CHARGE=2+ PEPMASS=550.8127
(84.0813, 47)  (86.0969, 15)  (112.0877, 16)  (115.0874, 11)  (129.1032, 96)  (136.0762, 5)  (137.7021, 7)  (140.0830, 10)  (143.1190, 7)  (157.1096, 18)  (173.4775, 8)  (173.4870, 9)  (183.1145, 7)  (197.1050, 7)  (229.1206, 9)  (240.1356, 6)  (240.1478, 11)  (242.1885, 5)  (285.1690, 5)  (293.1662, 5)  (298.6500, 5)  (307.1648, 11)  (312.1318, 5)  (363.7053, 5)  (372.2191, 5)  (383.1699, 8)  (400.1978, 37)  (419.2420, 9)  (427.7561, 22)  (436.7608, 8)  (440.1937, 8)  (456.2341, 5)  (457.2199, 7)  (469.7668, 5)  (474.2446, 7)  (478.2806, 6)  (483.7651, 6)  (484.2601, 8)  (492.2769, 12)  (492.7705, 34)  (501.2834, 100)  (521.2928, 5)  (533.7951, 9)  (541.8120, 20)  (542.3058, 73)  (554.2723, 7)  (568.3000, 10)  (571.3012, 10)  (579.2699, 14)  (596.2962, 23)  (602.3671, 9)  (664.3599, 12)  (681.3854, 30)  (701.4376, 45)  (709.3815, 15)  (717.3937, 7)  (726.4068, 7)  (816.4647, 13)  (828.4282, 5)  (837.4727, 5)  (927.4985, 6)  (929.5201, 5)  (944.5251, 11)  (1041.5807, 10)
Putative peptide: RQDGRIKEV (prob. 0.99)
PTMs: none; Elemental formula: C45H81N17O15; Intensity explained: 46%; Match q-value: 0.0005
Labelled peaks: 84.0813 [Imm-K-NH3] | 86.0969 [Imm-L/I] | 112.0877 [Imm-R-NH3] | 229.1206 [y2-H2O] | 285.1690 [b2] | 298.6500 [b5-NH3 2+] | 307.1648 [b5 2+] | 363.7053 [b6 2+] | 383.1699 [b3-NH3] | 400.1978 [b3] | 419.2420 [b7-NH3 2+] | 427.7561 [b7 2+] | 440.1937 [b4-NH3] | 457.2199 [b4] | 483.7651 [b8-NH3 2+] | 492.2769 [b8 2+] | 541.8120 [parent-H2O 2+] | 542.3058 [parent-NH3 2+] | 596.2962 [b5-NH3] | 701.4376 [y6] | 709.3815 [b6-NH3] | 726.4068 [b6] | 816.4647 [y7] | 837.4727 [b7-NH3] | 927.4985 [y8-NH3] | 944.5251 [y8]

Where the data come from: This one is from Homo sapiens. The sample: run type: fraction series; strain: SK-N-MC expressing HLA-A*02:01; material: cells; health: Ewing sarcoma; treatment: interferon gamma; dose: 100 IU/mL; time: 24 h; extract: HLA class I peptides (bb7.2 immunoprecipitation); fraction: 10. Protease treatment was omitted before the peptides were measured. Tandem mass spectra were obtained on Orbitrap Fusion by means of HCD fragmentation.